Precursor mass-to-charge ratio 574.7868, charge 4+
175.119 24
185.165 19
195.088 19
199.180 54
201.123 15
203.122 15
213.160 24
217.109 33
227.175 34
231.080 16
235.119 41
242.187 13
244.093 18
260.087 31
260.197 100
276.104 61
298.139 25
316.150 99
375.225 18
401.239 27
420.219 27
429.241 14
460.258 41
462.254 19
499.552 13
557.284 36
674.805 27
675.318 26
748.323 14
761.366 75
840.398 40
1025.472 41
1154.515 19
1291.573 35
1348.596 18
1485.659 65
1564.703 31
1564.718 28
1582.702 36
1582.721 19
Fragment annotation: 175.119 y1 | 420.219 y4 | 557.284 y5 | 840.398 y8 | 1025.472 y10 | 1154.515 y11 | 1291.573 y12 | 1348.596 y13 | 674.805 y13 2+ | 1485.659 y14 | 1582.702 y15 | 276.104 b3 | 1564.703 y15-H2O
Peptide: SGMVLLLPHGHEGQGPEHSSAR [99%]
Mods: none | Elemental formula: C97H154N32O31S | Theoretical neutral mass: 2295.1178 Da | Precursor mass error: +0.1 ppm | Intensity explained: 35% | Bonds covered: 11 of 21 | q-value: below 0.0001 | Species: Priestia megaterium

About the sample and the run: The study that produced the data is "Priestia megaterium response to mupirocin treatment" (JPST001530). Taxonomy: Priestia megaterium NBRC 15308 = ATCC 14581. The sample: strain: NBRC 15308 (ATCC 14581). Proteins were cut into peptides with trypsin. Analysis was carried out on Q Exactive.